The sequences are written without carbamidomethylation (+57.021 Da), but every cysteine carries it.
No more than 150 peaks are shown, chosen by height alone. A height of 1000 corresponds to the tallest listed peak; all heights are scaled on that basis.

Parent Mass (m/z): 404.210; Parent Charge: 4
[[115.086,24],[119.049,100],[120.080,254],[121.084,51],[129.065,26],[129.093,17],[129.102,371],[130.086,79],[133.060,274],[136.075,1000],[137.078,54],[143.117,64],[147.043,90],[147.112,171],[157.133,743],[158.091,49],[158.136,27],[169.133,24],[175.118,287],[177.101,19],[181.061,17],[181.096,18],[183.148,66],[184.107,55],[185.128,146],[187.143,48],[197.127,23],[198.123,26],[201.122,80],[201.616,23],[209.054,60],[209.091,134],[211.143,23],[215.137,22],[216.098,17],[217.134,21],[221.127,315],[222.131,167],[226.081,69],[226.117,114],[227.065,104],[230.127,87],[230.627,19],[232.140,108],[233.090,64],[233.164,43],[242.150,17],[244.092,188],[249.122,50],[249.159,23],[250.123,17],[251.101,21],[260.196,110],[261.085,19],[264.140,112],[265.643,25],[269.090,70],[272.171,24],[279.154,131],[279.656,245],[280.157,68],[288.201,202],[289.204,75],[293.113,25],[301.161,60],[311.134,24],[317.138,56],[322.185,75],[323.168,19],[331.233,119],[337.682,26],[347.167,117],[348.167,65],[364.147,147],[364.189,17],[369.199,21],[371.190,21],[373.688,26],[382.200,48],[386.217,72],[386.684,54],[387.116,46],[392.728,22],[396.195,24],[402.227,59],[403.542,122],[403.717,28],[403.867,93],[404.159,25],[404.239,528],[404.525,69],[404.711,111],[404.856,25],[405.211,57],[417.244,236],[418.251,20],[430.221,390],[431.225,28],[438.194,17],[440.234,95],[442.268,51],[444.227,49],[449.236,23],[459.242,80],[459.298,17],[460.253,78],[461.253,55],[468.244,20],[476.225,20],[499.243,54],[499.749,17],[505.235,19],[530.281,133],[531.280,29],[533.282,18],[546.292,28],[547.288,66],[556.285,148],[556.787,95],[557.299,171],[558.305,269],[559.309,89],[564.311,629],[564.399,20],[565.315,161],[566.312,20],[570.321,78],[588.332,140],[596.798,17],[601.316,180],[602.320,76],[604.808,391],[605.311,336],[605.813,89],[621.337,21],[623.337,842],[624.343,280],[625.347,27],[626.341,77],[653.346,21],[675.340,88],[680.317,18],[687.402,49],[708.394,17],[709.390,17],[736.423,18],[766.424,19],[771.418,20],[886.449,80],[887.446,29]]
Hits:
1. YNKPPQDGLAAHFR	99%
Modifications: none
Molecular formula: C73H108N22O20
Monoisotopic mass: 1612.8110 Da
Intensity explained: 25%
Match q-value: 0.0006
Precursor neutral mass: 1612.811 Da
Specificity: one end was not made by the enzyme
Order taken from the database: Y1-K3, P5-Q6, G8-L9
Fragment annotation:
* 120.080 = imm. F
* 121.084 = imm. F 13C
* 136.075 = imm. Y
* 137.078 = imm. Y 13C
* 158.091 = y1-17
* 175.118 = y1
* 230.127 = y3^2
* 230.627 = y3^2 13C
* 242.150 = GLA internal
* 261.085 = b2-17
* 265.643 = y4^2
* 301.161 = y5^2
* 322.185 = y2
* 323.168 = PPQ internal
* 371.190 = y10^3
* 386.217 = y7^2
* 438.194 = PPQD internal
* 459.242 = y3
* 499.243 = y9-17^2
* 499.749 = y9-17^2 13C
* 530.281 = y4
* 531.280 = y4 13C
* 556.285 = y10^2
* 556.787 = y10^2 13C
* 601.316 = y5
* 602.320 = y5 13C
* 604.808 = y11^2
* 605.311 = y11^2 13C
* 605.813 = y11^2 13C2
* 771.418 = y7
* 886.449 = y8
* 887.446 = y8 13C

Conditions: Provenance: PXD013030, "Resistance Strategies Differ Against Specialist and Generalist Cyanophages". The sample: organism: Synechococcus; treatment: cyanophage infection. Proteolysis: trypsin. Spectra from Q Exactive, fragmentation method HCD.